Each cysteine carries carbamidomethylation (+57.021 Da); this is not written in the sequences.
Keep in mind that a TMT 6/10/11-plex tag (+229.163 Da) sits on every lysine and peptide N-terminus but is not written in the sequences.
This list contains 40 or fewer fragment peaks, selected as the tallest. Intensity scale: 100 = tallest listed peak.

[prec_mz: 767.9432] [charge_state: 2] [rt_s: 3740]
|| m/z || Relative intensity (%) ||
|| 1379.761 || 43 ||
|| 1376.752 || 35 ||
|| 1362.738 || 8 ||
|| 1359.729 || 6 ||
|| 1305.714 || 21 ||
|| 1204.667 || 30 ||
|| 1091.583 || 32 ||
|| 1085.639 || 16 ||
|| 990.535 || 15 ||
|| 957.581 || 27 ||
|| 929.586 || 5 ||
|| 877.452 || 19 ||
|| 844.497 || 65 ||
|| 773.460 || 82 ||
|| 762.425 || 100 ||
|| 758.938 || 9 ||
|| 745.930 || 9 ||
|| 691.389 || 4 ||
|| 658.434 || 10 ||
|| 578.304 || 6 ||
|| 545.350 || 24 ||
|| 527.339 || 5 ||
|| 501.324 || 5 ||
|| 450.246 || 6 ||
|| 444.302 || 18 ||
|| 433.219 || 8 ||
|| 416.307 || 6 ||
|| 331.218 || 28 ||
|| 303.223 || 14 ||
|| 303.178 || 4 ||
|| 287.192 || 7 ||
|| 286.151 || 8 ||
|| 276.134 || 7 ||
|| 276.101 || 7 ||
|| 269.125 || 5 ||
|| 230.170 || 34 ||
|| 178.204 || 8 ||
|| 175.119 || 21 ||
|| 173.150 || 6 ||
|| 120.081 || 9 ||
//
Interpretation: TLTIDAIQFQR, very high
Chemical formula: C66[13C]4H116N17[15N]O20; Precursor error: +0.0 ppm; Matched intensity: 79%; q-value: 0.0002; Source protein: Carnitine O-palmitoyltransferase 2, mitochondrial (Cpt2, P52825); Species: Mus musculus
Peak identities: {"imm. F": 120.081, "y1+": 175.119, "cleaved tag": 230.170, "internal QF": 276.134, "y2-NH3+": 286.151, "y2+": 303.178, "a1+": 303.223, "b1+": 331.218, "a2+": 416.307, "y3-NH3+": 433.219, "b2+": 444.302, "y3+": 450.246, "b3-H2O+": 527.339, "b3+": 545.350, "y4+": 578.304, "b4+": 658.434, "y5+": 691.389, "prec-H2O++": 758.938, "y6+": 762.425, "b5+": 773.460, "b6+": 844.497, "y7+": 877.452, "a7+": 929.586, "b7+": 957.581, "y8+": 990.535, "b8+": 1085.639, "y9+": 1091.583, "y10+": 1204.667}

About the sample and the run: Sample: Mus musculus. Conditions of this sample: run type: fraction series; material: liver; genotype: Hlcs floxed; time: 24 h fasted; tmt mix: eGFP-injected control and iCre-injected Hlcs liver knockout; fraction: 7. Digestion enzyme: trypsin. The mass spectrometer used was Orbitrap Fusion Lumos, with HCD as the fragmentation method.